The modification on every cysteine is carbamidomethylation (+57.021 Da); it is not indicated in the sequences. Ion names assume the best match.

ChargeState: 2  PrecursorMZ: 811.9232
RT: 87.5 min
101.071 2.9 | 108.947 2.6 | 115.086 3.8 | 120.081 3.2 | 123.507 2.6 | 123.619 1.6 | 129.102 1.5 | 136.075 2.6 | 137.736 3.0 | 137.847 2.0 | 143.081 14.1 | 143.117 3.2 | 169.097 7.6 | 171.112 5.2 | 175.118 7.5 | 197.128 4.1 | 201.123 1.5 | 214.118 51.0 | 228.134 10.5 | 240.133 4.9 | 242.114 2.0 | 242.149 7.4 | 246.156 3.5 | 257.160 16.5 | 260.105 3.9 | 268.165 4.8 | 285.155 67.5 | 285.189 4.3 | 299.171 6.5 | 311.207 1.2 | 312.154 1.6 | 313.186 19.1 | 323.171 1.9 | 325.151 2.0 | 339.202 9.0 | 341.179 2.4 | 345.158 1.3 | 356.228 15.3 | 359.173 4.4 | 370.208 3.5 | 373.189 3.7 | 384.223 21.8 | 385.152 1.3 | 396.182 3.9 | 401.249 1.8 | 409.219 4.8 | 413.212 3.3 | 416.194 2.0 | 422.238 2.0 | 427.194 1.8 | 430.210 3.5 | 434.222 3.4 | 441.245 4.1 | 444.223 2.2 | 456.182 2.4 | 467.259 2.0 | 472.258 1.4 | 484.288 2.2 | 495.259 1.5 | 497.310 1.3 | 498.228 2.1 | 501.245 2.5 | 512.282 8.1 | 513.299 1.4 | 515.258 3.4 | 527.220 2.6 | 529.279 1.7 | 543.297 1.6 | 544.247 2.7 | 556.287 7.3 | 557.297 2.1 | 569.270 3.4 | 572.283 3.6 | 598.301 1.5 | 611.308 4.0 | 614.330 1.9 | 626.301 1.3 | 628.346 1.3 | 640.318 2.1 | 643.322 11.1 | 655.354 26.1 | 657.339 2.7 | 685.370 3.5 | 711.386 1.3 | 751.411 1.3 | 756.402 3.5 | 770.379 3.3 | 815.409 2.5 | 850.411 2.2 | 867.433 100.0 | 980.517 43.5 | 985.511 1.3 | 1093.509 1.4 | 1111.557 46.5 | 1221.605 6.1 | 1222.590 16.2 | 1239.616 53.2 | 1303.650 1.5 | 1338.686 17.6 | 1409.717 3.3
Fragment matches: 101.071 -> immonium Q; 115.086 -> a2; 120.081 -> immonium F; 136.075 -> immonium Y; 143.081 -> b2; 143.117 -> internal AV-28; 171.112 -> internal AV; 175.118 -> y1; 214.118 -> b3; 228.134 -> internal VQ; 242.149 -> internal AAV; 246.156 -> y2; 257.160 -> a4; 260.105 -> internal QM; 285.155 -> b4; 299.171 -> internal AVQ; 312.154 -> internal PDV; 313.186 -> internal AAAV; 356.228 -> a5; 359.173 -> internal VQM; 370.208 -> internal AAVQ; 373.189 -> internal QML; 384.223 -> b5; 409.219 -> y3; 430.210 -> internal AVQM; 434.222 -> y7^2; 472.258 -> internal VQML; 484.288 -> a6; 495.259 -> b6-17; 512.282 -> b6; 556.287 -> y4; 611.308 -> y10-18^2; 626.301 -> b7-17; 643.322 -> b7; 655.354 -> y5; 756.402 -> b8; 770.379 -> y6; 850.411 -> y7-17; 867.433 -> y7; 980.517 -> y8; 1111.557 -> y9; 1221.605 -> y10-18; 1222.590 -> y10-17; 1239.616 -> y10; 1338.686 -> y11; 1409.717 -> y12
What it could be:
#1 AAAAVQMLPDVFYAR | near certain, 99%
PTMs: none
Share of listed intensity explained: 82%
Source protein: alanine transaminase (AXG93_4620s2190, A0A176VX62)
Position in protein: 461-475
Protein's organism: Marchantia polymorpha
Precursor neutral mass: 1621.832 Da

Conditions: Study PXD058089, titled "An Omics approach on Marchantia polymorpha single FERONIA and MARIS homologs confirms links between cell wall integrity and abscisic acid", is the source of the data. The sample was prepared from Marchantia polymorpha. The sample: run type: fraction series; material: thallus with rhizoids; pooled conditions: Tak-1, Tak-2, Mpfer-1, Mpmri-1; extract: strong cation exchange fractionation; fraction: SCX fraction 8. Digestion enzyme: trypsin. Note that the data were acquired on Q Exactive Plus with HCD fragmentation.